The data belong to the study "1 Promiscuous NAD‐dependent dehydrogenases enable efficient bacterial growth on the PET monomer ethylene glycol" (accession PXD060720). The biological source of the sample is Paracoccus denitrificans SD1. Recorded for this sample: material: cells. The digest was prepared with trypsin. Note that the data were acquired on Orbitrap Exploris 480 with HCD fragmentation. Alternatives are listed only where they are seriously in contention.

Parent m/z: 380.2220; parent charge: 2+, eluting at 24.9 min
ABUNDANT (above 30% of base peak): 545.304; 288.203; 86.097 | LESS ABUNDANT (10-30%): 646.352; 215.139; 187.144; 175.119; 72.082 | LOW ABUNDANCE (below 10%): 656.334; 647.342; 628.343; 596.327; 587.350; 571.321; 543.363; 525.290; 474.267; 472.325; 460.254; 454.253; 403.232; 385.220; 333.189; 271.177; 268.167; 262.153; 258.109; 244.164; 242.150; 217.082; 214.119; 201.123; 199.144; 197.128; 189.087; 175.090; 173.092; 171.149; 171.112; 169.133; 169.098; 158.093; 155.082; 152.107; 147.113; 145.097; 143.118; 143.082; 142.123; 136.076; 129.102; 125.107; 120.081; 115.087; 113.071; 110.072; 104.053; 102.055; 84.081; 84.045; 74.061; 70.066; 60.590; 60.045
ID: LTAADLR
Estimated probability: 0.99
Other possibilities: none close
Monoisotopic mass: 758.4287 Da | Mass error: +1.0 ppm | Species: Paracoccus denitrificans | Observed mass: 758.429 Da | Stretches of unproven order: none
Assignments: T immonium 74.061, L/I immonium 86.097, int AA-CO 115.087, int AA 143.082, int TA-CO 145.097, int TA-H2O 155.082, y1-NH3 158.093, int TA 173.092, y1 175.119, a2 187.144, b2-H2O 197.128, b2 215.139, int AAD 258.109, b3-H2O 268.167, y2-NH3 271.177, y2 288.203, y3-H2O 385.220, y3 403.232, y4 474.267, y5 545.304, y6-H2O 628.343, y6 646.352